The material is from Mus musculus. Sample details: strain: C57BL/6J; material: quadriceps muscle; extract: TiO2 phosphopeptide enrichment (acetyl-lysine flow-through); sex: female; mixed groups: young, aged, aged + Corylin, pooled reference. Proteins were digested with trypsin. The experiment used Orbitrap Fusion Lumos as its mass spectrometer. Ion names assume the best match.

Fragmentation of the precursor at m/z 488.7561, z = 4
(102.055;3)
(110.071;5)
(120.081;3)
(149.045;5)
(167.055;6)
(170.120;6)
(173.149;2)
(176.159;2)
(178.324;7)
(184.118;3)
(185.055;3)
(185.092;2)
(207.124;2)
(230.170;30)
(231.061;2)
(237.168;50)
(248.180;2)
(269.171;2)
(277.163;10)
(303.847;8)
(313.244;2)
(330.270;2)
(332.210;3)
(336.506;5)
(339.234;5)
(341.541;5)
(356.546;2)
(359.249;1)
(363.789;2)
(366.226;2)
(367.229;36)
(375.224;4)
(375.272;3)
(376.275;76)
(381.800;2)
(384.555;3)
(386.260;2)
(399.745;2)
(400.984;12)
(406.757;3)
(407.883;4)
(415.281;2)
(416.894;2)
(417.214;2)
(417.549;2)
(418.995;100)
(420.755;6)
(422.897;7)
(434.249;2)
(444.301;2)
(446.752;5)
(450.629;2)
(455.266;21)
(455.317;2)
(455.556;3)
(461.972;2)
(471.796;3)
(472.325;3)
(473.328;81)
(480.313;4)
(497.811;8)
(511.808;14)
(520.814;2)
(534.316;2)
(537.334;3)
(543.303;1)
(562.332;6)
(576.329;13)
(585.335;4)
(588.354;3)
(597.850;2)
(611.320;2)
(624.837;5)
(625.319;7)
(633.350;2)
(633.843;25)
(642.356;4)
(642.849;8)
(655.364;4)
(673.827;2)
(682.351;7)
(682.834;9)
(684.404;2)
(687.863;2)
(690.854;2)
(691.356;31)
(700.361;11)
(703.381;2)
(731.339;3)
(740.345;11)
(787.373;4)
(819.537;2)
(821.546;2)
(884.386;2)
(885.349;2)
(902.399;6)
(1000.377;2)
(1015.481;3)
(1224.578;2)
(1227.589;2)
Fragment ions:
- 376.275: y1
- 473.328: y2
- 237.168: y2^2
- 588.354: y3
- 703.381: y4
- 367.229: b1
- 184.118: b1^2
- 480.313: b2
- 537.334: b3
- 269.171: b3^2
- 684.404: b4
- 420.755: b5^2
- 336.506: b6^3
- 625.319: b8^2
- 417.214: b8^3
- 682.834: b9^2
- 455.556: b9^3
- 740.345: b10^2
- 359.249: y1-NH3
- 455.317: y2-H2O
- 687.863: y10-H3PO4^2
- 455.266: b6-H3PO4^2
- 511.808: b7-H3PO4^2
- 576.329: b8-H3PO4^2
- 633.843: b9-H3PO4^2
- 673.827: b9-H2O^2
- 691.356: b10-H3PO4^2
- 731.339: b10-H2O^2
- 339.234: a1
- 231.061: internal DD
- 102.055: imm. E
- 110.071: imm. H
- 120.081: imm. F
- 230.170: cleaved tag
- 417.549: b8^3 iso1
Putative IDs:
  [TMT6plex]-HIGFRS[Phospho]LEDDPK[TMT6plex] (confidence 99%)
Elemental formula: C78[13C]8H137N20[15N]2O27P
Share of listed intensity explained: 59%
Cleavages seen: 10 of 11
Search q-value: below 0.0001
Protein's organism: Mus musculus
Observed mass: 1950.995 Da
Order not fixed by the main ion series: L7-E8